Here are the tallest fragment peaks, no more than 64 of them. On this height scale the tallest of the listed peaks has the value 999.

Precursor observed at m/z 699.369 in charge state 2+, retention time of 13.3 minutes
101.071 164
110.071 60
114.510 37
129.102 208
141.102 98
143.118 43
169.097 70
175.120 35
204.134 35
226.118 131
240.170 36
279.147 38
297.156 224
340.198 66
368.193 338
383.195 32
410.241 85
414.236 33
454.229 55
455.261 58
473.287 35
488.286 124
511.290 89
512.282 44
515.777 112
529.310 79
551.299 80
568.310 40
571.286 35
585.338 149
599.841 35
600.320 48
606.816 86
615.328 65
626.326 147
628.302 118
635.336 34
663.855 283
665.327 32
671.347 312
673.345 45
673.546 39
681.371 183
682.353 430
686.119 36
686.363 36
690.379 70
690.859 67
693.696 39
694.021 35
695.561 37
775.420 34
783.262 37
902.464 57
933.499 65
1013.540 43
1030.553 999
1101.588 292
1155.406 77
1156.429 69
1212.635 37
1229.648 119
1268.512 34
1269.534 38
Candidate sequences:
1. APQAPSAEEITRK, probability 90%
PTMs: none
Elemental formula: C59H100N18O21
Matched intensity: 54%
Protein match: Carbamoyl phosphate synthase large chain (carB, B2URJ1)
Protein positions: 415-427
Protein's organism: Akkermansia muciniphila
Interpreted peaks:
- 101.071: imm Q
- 129.102: y1-H2O
- 141.102: a2
- 169.097: b2
- 226.118: internal-PQ
- 279.147: b3-H2O
- 297.156: b3
- 340.198: a4
- 368.193: b4
- 515.777: y9++
- 551.299: y10++
- 606.816: y11-NH3++
- 615.328: y11++
- 626.326: b12++
- 663.855: y12++
- 690.859: prec-NH3++
- 933.499: y8
- 1030.553: y9
- 1101.588: y10
- 1229.648: y11

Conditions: Source species: Akkermansia muciniphila ATCC BAA-835. Experimental condition: strain: MucT (ATCC BAA-835); material: cells; medium: basal medium; treatment: vehicle control; time: 12 h. The digest was prepared with trypsin. Spectra were recorded on Orbitrap Exploris 480 using HCD fragmentation.